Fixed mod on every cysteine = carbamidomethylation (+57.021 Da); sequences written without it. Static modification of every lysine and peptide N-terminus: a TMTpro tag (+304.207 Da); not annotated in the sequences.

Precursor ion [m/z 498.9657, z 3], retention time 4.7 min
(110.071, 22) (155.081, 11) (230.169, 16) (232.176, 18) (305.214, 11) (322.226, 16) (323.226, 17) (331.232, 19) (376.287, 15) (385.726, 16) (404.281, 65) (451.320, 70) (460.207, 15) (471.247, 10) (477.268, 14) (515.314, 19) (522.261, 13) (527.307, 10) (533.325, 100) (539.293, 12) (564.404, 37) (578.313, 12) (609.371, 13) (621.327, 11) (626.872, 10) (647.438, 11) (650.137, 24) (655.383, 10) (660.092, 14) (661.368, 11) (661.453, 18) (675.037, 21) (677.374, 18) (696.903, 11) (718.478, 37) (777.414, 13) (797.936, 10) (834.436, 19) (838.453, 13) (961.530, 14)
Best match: VEPM(ox)GPLK
Probability: 0.99
Could also be: none
Mods: oxidation on M4
Chemical formula: C55[13C]14H117N11[15N]4O18S
Matched intensity: 53%
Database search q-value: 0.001
Protein match: Semaphorin-7A (SEMA7A, O75326)
Residues: 391-398
Species: Homo sapiens
Measured neutral mass: 1493.875 Da
Order not shown by the fragments: P3-M4
Labelled peaks: b2 (533.325) | y1 (451.320) | b1 (404.281) | y2 (564.404) | y4 (718.478) | b2-H2O (515.314) | b5 (834.436) | y3++ (331.232) | y3 (661.453) | a1 (376.287) | b4 (777.414) | internal-GP (155.081) | tag ion (305.214)

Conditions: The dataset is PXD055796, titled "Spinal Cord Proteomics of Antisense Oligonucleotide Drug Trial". Source organism: Homo sapiens. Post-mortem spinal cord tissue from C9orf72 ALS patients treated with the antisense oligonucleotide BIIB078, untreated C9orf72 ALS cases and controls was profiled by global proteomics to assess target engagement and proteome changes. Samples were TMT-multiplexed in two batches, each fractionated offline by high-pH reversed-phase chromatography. The sample: run type: fraction series; material: spinal cord tissue; extract: high-pH reversed-phase peptide fraction; fraction: 87. Digest: trypsin. The peptide ions were fragmented by HCD; the mass spectrometer was Orbitrap Astral.